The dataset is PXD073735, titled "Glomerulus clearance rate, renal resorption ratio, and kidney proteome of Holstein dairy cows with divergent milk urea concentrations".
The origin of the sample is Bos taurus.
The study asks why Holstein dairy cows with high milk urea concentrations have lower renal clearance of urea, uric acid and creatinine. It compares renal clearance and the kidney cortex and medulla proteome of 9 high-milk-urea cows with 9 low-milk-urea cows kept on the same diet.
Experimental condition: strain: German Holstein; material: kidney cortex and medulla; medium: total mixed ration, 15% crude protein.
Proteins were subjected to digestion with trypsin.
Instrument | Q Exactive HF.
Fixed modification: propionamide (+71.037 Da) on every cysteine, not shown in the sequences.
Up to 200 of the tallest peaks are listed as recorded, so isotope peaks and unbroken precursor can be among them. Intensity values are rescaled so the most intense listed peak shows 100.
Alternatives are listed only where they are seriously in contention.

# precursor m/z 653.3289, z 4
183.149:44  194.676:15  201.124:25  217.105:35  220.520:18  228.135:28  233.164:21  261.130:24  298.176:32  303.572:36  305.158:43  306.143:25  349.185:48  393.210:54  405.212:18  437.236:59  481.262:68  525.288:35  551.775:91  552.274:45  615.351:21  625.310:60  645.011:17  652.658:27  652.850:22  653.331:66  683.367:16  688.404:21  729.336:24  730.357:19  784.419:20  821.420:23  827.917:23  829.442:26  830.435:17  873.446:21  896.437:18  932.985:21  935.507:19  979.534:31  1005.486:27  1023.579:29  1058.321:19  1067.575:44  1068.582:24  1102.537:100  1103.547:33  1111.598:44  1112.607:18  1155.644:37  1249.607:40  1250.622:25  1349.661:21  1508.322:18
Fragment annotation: y6 = 688.40, y9 = 1005.49, y10 = 1102.54, y10++ = 551.78, y11 = 1249.61, y11++ = 625.31, b3 = 228.14, y7-H2O++ = 393.21, b8-H2O = 729.34, precursor++++ = 653.33, internal-TVP = 298.18, internal-SFA = 306.14, internal-SFAV = 405.21, internal-PISFAV = 615.35, y10++ 13C = 552.27, y10 13C = 1103.55
Peptide candidates:
1. GLGMGMTVPISFAVFPSDDGDLQKK: 0.60
2. something unlisted: 0.40